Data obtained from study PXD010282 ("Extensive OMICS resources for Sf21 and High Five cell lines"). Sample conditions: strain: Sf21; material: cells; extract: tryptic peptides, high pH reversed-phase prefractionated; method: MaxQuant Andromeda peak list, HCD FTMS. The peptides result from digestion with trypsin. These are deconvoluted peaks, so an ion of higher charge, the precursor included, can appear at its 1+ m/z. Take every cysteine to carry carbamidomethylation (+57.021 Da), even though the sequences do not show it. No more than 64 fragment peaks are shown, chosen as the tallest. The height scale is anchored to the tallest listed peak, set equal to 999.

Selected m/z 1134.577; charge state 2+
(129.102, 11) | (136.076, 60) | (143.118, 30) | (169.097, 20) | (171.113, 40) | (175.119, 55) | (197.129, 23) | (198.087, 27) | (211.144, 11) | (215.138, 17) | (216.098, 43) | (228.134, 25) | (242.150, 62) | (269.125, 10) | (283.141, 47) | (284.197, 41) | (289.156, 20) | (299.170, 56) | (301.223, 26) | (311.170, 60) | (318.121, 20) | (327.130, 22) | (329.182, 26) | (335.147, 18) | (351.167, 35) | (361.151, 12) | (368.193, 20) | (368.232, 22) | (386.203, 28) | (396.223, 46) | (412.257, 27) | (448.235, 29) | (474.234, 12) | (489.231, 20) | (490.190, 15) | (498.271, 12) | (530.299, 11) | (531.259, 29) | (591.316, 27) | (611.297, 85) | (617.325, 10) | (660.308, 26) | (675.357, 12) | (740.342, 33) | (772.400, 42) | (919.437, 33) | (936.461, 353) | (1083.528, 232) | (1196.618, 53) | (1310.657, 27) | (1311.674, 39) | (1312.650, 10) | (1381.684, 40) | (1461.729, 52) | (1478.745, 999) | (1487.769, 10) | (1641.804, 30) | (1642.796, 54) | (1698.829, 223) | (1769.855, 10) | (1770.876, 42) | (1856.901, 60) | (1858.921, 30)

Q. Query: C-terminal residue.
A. Arginine [R].

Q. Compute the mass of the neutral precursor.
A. The value is 2267.139 Da, the product of (m/z − 1.00728) and 2.

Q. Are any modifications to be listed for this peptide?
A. No reportable modification.

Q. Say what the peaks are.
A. 136.08: imm. Y, 143.12: a2, 169.10: PA internal, 171.11: b2, 175.12: y1, 197.13: PV internal, 198.09: QS-H2O internal, 216.10: QS internal, 228.13: NI internal, 242.15: LQ internal, 283.14: PAN internal, 284.20: b3, 299.17: GLQ internal, 311.17: LQS-H2O internal, 318.12: y2-NH3, 329.18: LQS internal, 335.15: y2, 386.20: GLQS internal, 396.22: PANI internal, 412.26: b4, 448.24: y3, 489.23: PVEY internal, 611.30: y4, 740.34: y5, 772.40: b8-H2O, 919.44: y7-NH3, 936.46: y7, 1083.53: y8, 1196.62: y9, 1310.66: y10, 1381.68: y11, 1461.73: y12-NH3, 1478.75: y12, 1641.80: y13, 1642.80: y13 13C, 1698.83: y14, 1769.86: y15, 1856.90: y16

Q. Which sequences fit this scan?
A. LGLQSAGYPANIFPVEYLCR
Confidence in the match: secure

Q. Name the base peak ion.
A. The identity of the m/z 1478.745 peak is y12: the last 12 residues (PANIFPVEYLCR), charge 1+.

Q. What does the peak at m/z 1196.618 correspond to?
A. The identity of the m/z 1196.618 peak is y9: the last 9 residues (IFPVEYLCR), charge 1+.

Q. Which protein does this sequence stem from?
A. CCR4-NOT transcription complex subunit 1 (LOC118264049, A0A9R0EGU2, Spodoptera frugiperda), residues 385 to 404 (not unique: other genes encoding it, 2).

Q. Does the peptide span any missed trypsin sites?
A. Zero.